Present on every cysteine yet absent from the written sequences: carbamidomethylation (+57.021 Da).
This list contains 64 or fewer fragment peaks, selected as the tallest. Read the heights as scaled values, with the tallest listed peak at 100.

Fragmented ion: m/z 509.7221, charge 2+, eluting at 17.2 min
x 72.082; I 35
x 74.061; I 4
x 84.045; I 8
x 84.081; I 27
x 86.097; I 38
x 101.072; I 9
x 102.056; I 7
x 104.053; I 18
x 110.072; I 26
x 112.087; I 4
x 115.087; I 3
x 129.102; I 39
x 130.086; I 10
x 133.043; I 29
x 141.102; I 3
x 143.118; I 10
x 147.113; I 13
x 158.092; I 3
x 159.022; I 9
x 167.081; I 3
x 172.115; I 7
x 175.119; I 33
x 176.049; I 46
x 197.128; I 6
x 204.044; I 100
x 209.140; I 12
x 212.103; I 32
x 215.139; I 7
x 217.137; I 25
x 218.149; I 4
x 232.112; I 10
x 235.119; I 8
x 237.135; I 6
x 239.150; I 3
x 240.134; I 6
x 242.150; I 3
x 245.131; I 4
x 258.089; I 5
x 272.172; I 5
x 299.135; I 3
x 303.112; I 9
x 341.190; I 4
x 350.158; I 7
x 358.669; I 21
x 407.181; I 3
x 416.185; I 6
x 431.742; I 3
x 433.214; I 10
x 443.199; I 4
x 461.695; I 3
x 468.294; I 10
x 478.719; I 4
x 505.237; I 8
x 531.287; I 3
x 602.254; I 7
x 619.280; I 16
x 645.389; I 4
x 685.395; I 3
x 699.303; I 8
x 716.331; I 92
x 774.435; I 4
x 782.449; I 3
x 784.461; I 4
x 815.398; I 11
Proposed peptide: [Carbamyl]-CVPNSNER, probability 0.99
Mods: carbamylation on the N-terminus | Calculated mass: 1017.4298 Da | Mass error: -0.1 ppm | Intensity explained: 56% | Protein match: Lactotransferrin (LTF, P02788) | Location: 536-543 | Protein's organism: Homo sapiens | Observed mass: 1017.430 Da
Peak labels:
x 72.082; I 35; label imm(V)
x 74.061; I 4; label n/a
x 84.045; I 8; label imm(E-H2O)
x 84.081; I 27; label n/a
x 86.097; I 38; label n/a
x 101.072; I 9; label n/a
x 102.056; I 7; label imm(E)
x 104.053; I 18; label n/a
x 110.072; I 26; label n/a
x 112.087; I 4; label imm(R-NH3)
x 115.087; I 3; label n/a
x 129.102; I 39; label n/a
x 130.086; I 10; label n/a
x 133.043; I 29; label imm(C(cam))
x 141.102; I 3; label n/a
x 143.118; I 10; label n/a
x 147.113; I 13; label n/a
x 158.092; I 3; label y1-NH3
x 159.022; I 9; label n/a
x 167.081; I 3; label n/a
x 172.115; I 7; label n/a
x 175.119; I 33; label y1
x 176.049; I 46; label a1
x 197.128; I 6; label internal VP
x 204.044; I 100; label b1
x 209.140; I 12; label n/a
x 212.103; I 32; label internal PN
x 215.139; I 7; label n/a
x 217.137; I 25; label n/a
x 218.149; I 4; label n/a
x 232.112; I 10; label n/a
x 235.119; I 8; label n/a
x 237.135; I 6; label n/a
x 239.150; I 3; label n/a
x 240.134; I 6; label n/a
x 242.150; I 3; label n/a
x 245.131; I 4; label n/a
x 258.089; I 5; label n/a
x 272.172; I 5; label n/a
x 299.135; I 3; label internal PNS
x 303.112; I 9; label b2
x 341.190; I 4; label n/a
x 350.158; I 7; label y6-NH3 2+
x 358.669; I 21; label y6 2+
x 407.181; I 3; label n/a
x 416.185; I 6; label n/a
x 431.742; I 3; label n/a
x 433.214; I 10; label n/a
x 443.199; I 4; label n/a
x 461.695; I 3; label n/a
x 468.294; I 10; label n/a
x 478.719; I 4; label n/a
x 505.237; I 8; label y4
x 531.287; I 3; label n/a
x 602.254; I 7; label y5-NH3
x 619.280; I 16; label y5
x 645.389; I 4; label n/a
x 685.395; I 3; label n/a
x 699.303; I 8; label y6-NH3
x 716.331; I 92; label y6
x 774.435; I 4; label n/a
x 782.449; I 3; label n/a
x 784.461; I 4; label n/a
x 815.398; I 11; label y7

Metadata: In terms of species, the sample is from Homo sapiens. Recorded for this sample: material: lung tissue; clinical group: lung squamous cell carcinoma tumor; method: label-free LC-MS/MS, Q Exactive, basic reversed-phase fractionation; fraction: bRPLC fraction 08. Proteins were cut into peptides with trypsin. Acquired with HCD fragmentation.